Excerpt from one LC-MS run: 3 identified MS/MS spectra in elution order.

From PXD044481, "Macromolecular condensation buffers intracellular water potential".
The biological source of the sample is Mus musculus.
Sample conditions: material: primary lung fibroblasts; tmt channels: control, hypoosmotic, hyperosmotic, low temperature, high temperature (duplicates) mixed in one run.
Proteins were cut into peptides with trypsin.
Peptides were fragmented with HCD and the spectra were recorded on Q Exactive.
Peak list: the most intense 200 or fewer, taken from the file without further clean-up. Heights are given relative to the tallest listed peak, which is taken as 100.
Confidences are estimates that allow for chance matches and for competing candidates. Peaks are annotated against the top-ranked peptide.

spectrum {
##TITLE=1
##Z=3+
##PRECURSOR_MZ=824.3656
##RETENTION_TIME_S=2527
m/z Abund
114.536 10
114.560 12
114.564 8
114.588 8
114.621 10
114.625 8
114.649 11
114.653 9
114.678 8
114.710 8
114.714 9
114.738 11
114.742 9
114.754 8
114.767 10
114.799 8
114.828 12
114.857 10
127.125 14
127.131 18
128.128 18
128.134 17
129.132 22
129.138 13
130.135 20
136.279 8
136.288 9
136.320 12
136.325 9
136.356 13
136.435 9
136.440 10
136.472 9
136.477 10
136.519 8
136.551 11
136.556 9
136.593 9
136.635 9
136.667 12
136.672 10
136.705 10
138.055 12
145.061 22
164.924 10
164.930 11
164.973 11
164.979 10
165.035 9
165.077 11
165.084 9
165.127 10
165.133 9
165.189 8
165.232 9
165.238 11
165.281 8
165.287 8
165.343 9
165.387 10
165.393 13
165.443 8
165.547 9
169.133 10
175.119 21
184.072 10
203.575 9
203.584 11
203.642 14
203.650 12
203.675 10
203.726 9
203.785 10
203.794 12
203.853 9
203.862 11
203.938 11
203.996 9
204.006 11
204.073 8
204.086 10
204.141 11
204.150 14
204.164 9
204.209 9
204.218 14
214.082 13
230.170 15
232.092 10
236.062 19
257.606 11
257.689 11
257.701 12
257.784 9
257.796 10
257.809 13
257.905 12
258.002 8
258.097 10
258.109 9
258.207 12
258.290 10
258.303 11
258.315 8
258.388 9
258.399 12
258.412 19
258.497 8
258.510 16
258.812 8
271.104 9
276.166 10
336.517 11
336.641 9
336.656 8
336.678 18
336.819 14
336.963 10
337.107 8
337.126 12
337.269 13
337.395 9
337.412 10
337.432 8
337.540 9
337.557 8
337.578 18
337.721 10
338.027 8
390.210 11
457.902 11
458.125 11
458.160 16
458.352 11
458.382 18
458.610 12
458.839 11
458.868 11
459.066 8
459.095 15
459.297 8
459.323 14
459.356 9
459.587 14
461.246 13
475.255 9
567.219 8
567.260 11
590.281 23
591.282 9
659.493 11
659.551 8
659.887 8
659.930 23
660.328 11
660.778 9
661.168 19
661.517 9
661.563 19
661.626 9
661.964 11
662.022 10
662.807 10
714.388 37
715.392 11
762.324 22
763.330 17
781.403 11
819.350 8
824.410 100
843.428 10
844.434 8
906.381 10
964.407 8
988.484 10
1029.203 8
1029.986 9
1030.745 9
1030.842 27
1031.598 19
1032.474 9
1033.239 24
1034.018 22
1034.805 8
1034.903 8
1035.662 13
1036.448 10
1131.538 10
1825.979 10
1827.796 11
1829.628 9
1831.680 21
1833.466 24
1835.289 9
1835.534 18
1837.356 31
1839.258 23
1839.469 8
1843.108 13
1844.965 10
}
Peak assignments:
tag reporter 127.125
tag reporter 127.131
tag reporter 128.128
tag reporter 128.134
tag reporter 129.132
tag reporter 129.138
tag reporter 130.135
y1 175.119
cleaved tag 230.170
y2 276.166
y3 390.210
y4 461.246
b3 475.255
b4 590.281
b4 isotope 591.282
y7 714.388
y7 isotope 715.392
b6 762.324
b6 isotope 763.330
b7 819.350
y8 843.428
y8 isotope 844.434
b8 906.381
y12 1131.538
Likeliest peptide: [+229.1629]-GGMDGDGSGSGSGSGSGSEGPVANTR as its M+2 isotope
ID confidence: good
Share of listed intensity explained: 15%; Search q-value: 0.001; Protein: PHD finger protein 3 (Phf3, B2RQG2); Position in protein: 1601-1626; Protein's organism: Mus musculus

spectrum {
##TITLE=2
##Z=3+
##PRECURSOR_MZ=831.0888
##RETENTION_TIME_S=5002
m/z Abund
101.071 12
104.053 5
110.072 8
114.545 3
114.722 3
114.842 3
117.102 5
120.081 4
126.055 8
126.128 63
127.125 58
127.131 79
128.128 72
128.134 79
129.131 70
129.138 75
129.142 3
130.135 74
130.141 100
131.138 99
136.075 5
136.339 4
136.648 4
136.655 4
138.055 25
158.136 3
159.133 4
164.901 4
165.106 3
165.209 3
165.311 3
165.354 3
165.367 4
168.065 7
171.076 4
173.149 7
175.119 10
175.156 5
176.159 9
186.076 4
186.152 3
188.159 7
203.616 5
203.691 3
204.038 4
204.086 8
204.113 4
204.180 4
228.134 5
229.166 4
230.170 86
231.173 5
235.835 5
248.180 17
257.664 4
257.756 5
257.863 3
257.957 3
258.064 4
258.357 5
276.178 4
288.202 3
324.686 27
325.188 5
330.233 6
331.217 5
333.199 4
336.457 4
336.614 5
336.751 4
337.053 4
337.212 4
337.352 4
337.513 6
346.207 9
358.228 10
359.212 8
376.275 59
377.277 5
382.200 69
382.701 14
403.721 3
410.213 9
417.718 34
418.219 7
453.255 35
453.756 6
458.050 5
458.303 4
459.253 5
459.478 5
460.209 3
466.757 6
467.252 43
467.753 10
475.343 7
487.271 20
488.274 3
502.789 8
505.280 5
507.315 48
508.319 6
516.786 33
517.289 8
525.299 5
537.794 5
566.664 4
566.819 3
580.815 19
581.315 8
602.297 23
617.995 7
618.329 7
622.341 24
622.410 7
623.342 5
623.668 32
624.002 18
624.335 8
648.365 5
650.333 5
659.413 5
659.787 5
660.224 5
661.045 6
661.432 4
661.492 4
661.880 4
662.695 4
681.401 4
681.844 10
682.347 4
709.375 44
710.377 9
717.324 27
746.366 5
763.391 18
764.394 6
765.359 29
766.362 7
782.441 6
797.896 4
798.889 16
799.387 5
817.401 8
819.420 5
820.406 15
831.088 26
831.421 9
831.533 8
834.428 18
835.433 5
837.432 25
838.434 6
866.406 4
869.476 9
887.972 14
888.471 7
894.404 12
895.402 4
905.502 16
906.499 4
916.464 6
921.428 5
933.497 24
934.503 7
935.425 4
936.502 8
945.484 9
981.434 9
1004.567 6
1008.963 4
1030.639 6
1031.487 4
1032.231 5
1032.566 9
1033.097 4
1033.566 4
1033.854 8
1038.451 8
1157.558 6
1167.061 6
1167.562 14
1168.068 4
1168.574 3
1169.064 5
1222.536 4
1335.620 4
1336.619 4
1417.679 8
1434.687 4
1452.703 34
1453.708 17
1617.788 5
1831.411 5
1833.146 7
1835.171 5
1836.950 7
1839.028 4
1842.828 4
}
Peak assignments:
Imm-Q 101.071
Imm-F 120.081
tag reporter 126.128
tag reporter 127.125
tag reporter 127.131
tag reporter 128.128
tag reporter 128.134
tag reporter 129.131
tag reporter 129.138
tag reporter 129.142
tag reporter 130.135
tag reporter 130.141
tag reporter 131.138
Imm-Y 136.075
cleaved tag 230.170
cleaved tag isotope 231.173
a1 331.217
b1 359.212
y1 376.275
y1 isotope 377.277
y2 475.343
b2 487.271
b2 isotope 488.274
b5++ 537.794
b3 602.297
y3 622.410
b4 717.324
y4 782.441
prec+++ 831.088
prec+++ isotope 831.421
y5 869.476
y10++ 887.972
y10++ isotope 888.471
b11++ 935.425
y11++ 945.484
b12++ 1008.963
y7 1157.558
y9 1417.679
Likeliest peptide: [+229.1629]-EQN[+0.9840]DK[+229.1629]PYC[+57.0215]QSC[+57.0215]FVK[+229.1629]
ID confidence: firm
Share of listed intensity explained: 45%; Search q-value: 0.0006; Protein: Paxillin (Pxn, Q8VI36); Position in protein: 575-588; Protein's organism: Mus musculus

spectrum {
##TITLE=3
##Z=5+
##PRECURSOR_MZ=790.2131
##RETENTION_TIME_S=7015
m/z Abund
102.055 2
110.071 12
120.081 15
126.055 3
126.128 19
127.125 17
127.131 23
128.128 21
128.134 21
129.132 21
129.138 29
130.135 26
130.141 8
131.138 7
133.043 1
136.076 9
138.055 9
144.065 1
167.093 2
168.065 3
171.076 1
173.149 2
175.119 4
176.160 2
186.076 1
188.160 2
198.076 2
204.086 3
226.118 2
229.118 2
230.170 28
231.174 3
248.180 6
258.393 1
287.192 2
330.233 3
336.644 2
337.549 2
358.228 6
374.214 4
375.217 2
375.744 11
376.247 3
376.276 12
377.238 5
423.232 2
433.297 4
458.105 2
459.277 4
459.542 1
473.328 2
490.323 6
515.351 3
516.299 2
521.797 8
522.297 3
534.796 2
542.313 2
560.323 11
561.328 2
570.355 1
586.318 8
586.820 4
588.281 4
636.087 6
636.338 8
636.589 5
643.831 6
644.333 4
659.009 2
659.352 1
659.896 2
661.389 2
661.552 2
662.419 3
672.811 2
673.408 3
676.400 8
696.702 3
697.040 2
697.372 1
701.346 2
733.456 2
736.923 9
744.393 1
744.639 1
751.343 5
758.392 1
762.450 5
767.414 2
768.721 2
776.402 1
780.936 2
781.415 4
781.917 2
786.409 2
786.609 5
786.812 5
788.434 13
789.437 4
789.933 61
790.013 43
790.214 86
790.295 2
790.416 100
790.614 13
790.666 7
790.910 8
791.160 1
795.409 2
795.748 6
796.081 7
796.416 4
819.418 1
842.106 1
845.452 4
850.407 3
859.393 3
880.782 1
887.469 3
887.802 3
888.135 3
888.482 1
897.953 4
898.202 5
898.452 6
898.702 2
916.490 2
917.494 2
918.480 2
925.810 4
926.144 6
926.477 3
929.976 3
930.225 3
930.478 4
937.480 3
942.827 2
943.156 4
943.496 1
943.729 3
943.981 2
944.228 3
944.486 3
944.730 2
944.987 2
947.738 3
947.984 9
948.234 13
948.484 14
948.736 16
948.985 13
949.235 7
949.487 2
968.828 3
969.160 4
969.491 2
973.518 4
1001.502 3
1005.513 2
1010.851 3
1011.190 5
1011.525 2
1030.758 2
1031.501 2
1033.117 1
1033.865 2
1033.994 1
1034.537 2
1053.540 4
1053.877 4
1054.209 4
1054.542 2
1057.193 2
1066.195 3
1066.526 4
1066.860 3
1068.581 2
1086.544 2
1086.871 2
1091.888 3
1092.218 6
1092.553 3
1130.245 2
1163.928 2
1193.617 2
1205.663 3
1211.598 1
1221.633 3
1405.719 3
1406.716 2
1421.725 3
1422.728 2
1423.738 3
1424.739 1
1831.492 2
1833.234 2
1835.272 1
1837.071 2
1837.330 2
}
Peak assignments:
Imm-E 102.055
Imm-F 120.081
tag reporter 126.128
tag reporter 127.125
tag reporter 127.131
tag reporter 128.128
tag reporter 128.134
tag reporter 129.132
tag reporter 129.138
tag reporter 130.135
tag reporter 130.141
tag reporter 131.138
Imm-Y 136.076
cleaved tag 230.170
cleaved tag isotope 231.174
b1 287.192
a2 330.233
b2 358.228
y4++ 375.744
y4++ isotope 376.247
y1 376.276
b3 459.277
y2-NH3 515.351
y6++ 521.797
y6++ isotope 522.297
b4-H2O 542.313
b4 560.323
b4 isotope 561.328
y7++ 586.318
y7++ isotope 586.820
y8++ 643.831
y8++ isotope 644.333
y12+++ 659.009
y3-NH3 662.419
b5 673.408
y13+++ 696.702
y13+++ isotope 697.040
y13+++ 2nd isotope 697.372
y9++ 701.346
y4-NH3 733.456
b14++ 781.415
b14++ isotope 781.917
prec-H2O^5 786.409
prec-NH3^5 786.609
prec-NH3^5 isotope 786.812
b6 788.434
b6 isotope 789.437
prec^5 790.013
prec^5 isotope 790.214
prec^5 2nd isotope 790.416
prec^5 3rd isotope 790.614
y16+++ 795.748
y16+++ isotope 796.081
y16+++ 2nd isotope 796.416
b7 845.452
b22+++ 887.469
b22+++ isotope 887.802
b22+++ 2nd isotope 888.135
b8 916.490
b8 isotope 917.494
b23+++ 925.810
b23+++ isotope 926.144
b23+++ 2nd isotope 926.477
b17++ 929.976
b17++ isotope 930.478
y20+++ 942.827
y20+++ isotope 943.156
y20+++ 2nd isotope 943.496
b24+++ 968.828
b24+++ isotope 969.160
b24+++ 2nd isotope 969.491
b9 973.518
y22+++ 1010.851
y22+++ isotope 1011.190
y22+++ 2nd isotope 1011.525
y23+++ 1034.537
y24+++ 1053.540
y24+++ isotope 1053.877
y24+++ 2nd isotope 1054.209
y24+++ 3rd isotope 1054.542
b26+++ 1066.195
b26+++ isotope 1066.526
b26+++ 2nd isotope 1066.860
y25+++ 1091.888
y25+++ isotope 1092.218
y25+++ 2nd isotope 1092.553
b13 1405.719
b13 isotope 1406.716
Likeliest peptide: [+229.1629]-GATTIDGAGFGIDRPAELSK[+229.1629]EDDEYEAFRK[+229.1629] as its M+1 isotope
ID confidence: firm
Share of listed intensity explained: 64%; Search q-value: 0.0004; Protein: SURP and G-patch domain-containing protein 1 (Sugp1, Q8CH02); Position in protein: 593-622; Protein's organism: Mus musculus